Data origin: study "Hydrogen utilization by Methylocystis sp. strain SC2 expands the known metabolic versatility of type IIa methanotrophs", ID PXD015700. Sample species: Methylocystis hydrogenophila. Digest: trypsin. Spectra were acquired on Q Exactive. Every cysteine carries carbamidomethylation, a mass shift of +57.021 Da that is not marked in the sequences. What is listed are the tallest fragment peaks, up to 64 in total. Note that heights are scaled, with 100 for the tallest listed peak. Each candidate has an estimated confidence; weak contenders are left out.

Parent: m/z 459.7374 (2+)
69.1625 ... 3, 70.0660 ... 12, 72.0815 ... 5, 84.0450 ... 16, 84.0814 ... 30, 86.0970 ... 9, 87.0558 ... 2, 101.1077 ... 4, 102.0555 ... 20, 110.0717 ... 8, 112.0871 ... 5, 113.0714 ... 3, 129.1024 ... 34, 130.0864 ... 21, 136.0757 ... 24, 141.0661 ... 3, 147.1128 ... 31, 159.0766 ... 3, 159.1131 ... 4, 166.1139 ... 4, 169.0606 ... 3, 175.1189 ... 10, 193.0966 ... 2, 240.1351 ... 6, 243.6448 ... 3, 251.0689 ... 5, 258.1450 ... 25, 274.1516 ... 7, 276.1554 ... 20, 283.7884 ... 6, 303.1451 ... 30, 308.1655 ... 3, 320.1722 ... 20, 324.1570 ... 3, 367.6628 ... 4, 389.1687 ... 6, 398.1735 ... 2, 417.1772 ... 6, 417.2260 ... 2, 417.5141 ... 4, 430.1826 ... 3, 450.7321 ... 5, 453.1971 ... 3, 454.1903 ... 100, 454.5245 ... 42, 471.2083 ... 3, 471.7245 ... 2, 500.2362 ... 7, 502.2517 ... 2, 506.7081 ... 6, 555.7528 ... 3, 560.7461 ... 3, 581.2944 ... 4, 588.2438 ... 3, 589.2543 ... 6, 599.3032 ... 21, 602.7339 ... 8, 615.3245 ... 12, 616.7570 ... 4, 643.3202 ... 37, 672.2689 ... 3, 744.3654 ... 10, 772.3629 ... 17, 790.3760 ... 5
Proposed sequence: YRPPEEK
Estimated confidence: probable, 90%
PTMs: none
Calculated monoisotopic mass: 917.4607 Da
Mass error: -0.5 ppm
Share of listed intensity explained: 57%
Bond coverage: 4 of 6
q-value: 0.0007
Precursor neutral mass: 917.460 Da
Explained peaks: 643.3202 -> b5 | 129.1024 -> y1-H2O | 147.1128 -> y1 | 303.1451 -> b2-NH3 | 84.0814 -> Imm-K-NH3 | 258.1450 -> y2-H2O | 136.0757 -> Imm-Y | 130.0864 -> y1-NH3 | 599.3032 -> y5 | 276.1554 -> y2 | 320.1722 -> b2 | 102.0555 -> Imm-E | 772.3629 -> b6 | 84.0450 -> Imm-E-H2O | 70.0660 -> Imm-P | 615.3245 -> a5 | 744.3654 -> a6 | 450.7321 -> precursor-H2O++ | 112.0871 -> Imm-R-NH3 | 581.2944 -> y5-H2O | 101.1077 -> Imm-K | 453.1971 -> internal PPEE | 324.1570 -> internal PPE | 502.2517 -> y4 | 417.2260 -> b3